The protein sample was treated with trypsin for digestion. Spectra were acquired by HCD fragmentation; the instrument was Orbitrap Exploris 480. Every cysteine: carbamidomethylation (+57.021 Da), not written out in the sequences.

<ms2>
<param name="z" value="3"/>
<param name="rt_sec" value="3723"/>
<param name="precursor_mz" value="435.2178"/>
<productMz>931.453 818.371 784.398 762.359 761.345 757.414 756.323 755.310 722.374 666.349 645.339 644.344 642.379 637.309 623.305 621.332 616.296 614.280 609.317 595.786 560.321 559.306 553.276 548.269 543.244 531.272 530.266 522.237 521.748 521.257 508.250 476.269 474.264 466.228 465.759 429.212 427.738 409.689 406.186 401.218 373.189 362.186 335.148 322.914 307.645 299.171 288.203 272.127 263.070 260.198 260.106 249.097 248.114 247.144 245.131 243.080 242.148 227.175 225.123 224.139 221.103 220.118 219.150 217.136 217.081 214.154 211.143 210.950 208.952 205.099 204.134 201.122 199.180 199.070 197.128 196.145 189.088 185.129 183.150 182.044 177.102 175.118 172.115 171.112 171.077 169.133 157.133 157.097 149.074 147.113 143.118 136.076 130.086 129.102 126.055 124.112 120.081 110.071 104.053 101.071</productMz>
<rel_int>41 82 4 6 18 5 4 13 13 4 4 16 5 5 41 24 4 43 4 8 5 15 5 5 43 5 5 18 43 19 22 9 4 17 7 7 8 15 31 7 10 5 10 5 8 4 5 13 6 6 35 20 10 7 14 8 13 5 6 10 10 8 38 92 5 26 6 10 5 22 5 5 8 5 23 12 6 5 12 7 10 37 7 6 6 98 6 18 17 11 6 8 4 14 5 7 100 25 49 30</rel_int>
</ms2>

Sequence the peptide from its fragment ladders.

For precursor m/z 435.2178 and charge 3+: neutral mass 1302.632 Da.

The y ladder begins at 19.018 (water plus a proton) and is read from the C-terminus:
y1 175.118: +156.100 = R
y2 335.148: +160.030 = C(+57.02)
y3 406.186: +71.038 = A
y4 543.244: +137.058 = H
y5 614.280: +71.036 = A
y6 761.345: +147.065 = F
y7 818.371: +57.026 = G
y8 931.453: +113.082 = L/I
From: last y ion; to: whole peptide (MH+); difference: 372.19 = residues left unassigned

b series, N-terminal residue first, counted from a proton (1.007):
b2 245.131: +244.124 = a gap that may be F + P, or L/I + M (this step gives no order)
b3 373.189: +128.058 = Q

These steps get as far as (244.124 Da)QLGFAHACR, leaving the gaps open. Any L could be I.

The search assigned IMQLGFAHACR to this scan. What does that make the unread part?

The gap of 244.124 is IM, calculated 244.125.
Peptide mass: 1302.633 Da (calculated).

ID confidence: high
Fragment matches: 101.071 [Q immonium], 104.053 [M immonium], 110.071 [H immonium], 120.081 [F immonium], 143.118 [int LG-CO], 171.112 [int LG], 175.118 [y1], 214.154 [int QL-CO], 217.136 [a2], 242.148 [int QL], 245.131 [b2], 260.106 [int MQ], 272.127 [y4++], 299.171 [int QLG], 307.645 [y5++], 335.148 [y2], 373.189 [b3], 406.186 [y3], 409.689 [y7++], 429.212 [precursor-H2O+++], 466.228 [y8++], 521.748 [y9-NH3++], 543.244 [y4], 595.786 [y10++], 614.280 [y5], 761.345 [y6], 818.371 [y7], 931.453 [y8]